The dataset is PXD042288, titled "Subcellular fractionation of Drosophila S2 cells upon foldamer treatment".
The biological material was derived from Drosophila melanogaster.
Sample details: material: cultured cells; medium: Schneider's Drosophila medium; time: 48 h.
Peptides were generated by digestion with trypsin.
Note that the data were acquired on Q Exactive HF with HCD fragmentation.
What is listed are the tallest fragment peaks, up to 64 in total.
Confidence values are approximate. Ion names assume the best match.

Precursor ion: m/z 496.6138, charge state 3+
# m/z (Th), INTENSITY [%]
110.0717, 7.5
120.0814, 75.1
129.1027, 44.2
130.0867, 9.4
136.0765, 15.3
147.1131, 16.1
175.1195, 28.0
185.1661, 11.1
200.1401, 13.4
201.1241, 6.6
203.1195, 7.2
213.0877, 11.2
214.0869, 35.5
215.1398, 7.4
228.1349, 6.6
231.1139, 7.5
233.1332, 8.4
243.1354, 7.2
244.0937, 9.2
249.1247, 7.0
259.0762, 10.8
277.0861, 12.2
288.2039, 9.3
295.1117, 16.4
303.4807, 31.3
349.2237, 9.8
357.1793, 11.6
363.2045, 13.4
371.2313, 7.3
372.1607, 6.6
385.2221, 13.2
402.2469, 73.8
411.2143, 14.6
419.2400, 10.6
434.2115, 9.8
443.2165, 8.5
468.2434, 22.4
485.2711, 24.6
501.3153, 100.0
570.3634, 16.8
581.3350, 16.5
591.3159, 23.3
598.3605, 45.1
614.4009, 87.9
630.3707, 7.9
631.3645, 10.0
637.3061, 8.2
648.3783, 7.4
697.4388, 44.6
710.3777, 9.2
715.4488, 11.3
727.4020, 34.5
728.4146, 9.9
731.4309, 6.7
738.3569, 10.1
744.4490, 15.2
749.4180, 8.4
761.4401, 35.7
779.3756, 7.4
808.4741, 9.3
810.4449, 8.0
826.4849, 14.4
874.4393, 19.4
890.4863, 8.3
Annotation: y1 175.1195, y2 288.2039, y3 402.2469, y4 501.3153, y5 614.4009, y6 761.4401, y7 890.4863, b3 371.2313, b4 485.2711, b5 598.3605, b6 727.4020, b7 874.4393, y3-NH3 385.2221, y6-CH4SO 697.4388, y7-CH4SO 826.4849, b4-NH3 468.2434, b5-NH3 581.3350, b6-NH3 710.3777, a5 570.3634, int(NI-CO) 200.1401, int(IE-CO) 215.1398, int(NI) 228.1349, int(IE) 243.1354, int(EN) 244.0937, int(EM(ox)-H2O) 259.0762, int(EM(ox)) 277.0861, int(IEN) 357.1793
Interpretation: KIENIEM(ox)LVNLR [confident]
Modifications: oxidation on M7
Molecular formula: C64H114N18O20S
Calculated mass: 1486.8177 Da
Mass error: +1.2 ppm
Matched intensity: 57%
Backbone bonds with an ion: 9 of 11
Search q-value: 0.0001
Protein: Dynein axonemal assembly factor 1 homolog (sds22, Q9U3W5)
Residues: 163-174
Neutral mass: 1486.820 Da